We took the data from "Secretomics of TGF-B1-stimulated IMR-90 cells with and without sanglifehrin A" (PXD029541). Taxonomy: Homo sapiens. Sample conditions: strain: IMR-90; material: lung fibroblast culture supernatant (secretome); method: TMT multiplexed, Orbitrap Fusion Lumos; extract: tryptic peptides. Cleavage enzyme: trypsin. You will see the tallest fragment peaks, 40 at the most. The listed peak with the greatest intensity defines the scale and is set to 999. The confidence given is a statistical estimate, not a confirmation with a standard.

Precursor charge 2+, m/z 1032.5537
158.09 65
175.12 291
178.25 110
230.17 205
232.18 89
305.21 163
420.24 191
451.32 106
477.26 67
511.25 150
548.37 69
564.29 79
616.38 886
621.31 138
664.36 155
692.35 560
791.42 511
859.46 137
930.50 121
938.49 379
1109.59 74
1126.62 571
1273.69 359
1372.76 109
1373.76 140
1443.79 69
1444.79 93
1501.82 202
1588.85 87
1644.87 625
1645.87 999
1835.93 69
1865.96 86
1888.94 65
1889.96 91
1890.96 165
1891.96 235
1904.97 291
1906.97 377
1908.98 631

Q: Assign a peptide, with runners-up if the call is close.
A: {"[TMTpro]-N[Deamidated]GSGAVFPVAGADVQTLR": 0.99}

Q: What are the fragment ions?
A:
y(17) isotope	1645.87
y(5)	616.38
y(17)	1644.87
y(11)	1126.62
b(5)	692.35
b(6)	791.42
b(7)	938.49
y(12)	1273.69
y(1)	175.12
b(1)	420.24
intact tag	305.21
a(5)	664.36
int. PVAGAD	511.25
y(13) isotope	1373.76
b(4)	621.31
y(8)	859.46
y(9)	930.50
y(13)	1372.76
y(14) isotope	1444.79
b(3)	564.29
y(11)-NH3	1109.59
y(14)	1443.79
b(2)	477.26
y(1)-NH3	158.09

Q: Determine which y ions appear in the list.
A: y1, y5, y8, y9, y11, y12, y13, y14 and y17.

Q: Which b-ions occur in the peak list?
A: b1, b2, b3, b4, b5, b6 and b7.

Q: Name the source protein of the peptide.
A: Sulfhydryl oxidase 1 (QSOX1, O00391), residues 130 to 147.

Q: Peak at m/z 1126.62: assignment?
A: At m/z 1126.62: y(11), corresponding to the last 11 residues (PVAGADVQTLR), charge 1+.